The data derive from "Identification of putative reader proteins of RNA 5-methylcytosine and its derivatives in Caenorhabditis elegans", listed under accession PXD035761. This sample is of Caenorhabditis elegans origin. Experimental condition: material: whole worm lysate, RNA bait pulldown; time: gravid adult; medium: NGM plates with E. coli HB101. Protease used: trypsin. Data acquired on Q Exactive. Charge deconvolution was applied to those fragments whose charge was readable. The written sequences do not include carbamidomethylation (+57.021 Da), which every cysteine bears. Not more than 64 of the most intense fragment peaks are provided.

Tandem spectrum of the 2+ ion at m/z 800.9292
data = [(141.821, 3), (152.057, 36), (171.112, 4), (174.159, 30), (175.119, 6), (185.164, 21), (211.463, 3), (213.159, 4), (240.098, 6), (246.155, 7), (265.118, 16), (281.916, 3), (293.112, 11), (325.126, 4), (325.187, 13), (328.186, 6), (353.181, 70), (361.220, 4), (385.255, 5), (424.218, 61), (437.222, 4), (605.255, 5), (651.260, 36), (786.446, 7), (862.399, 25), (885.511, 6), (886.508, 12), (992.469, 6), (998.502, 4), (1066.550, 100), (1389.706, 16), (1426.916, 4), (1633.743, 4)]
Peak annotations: 175.12 is y1, 246.16 is y2, 786.45 is y7, 885.51 is y8, 213.16 is b2, 328.19 is b3, 185.16 is a2
Candidate: VIDSSDVVVQVVDAR (90%)
Mods: none
Calculated mass: 1599.8468 Da
Mass error: -1.8 ppm
Bonds covered: 6 of 14
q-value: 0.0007
Protein match: Nucleolar GTP-binding protein 2 (ngp-1, Q9XXN4)
Species: Caenorhabditis elegans
Stretches of unproven order: V1-I2, S4-V7, V9-D13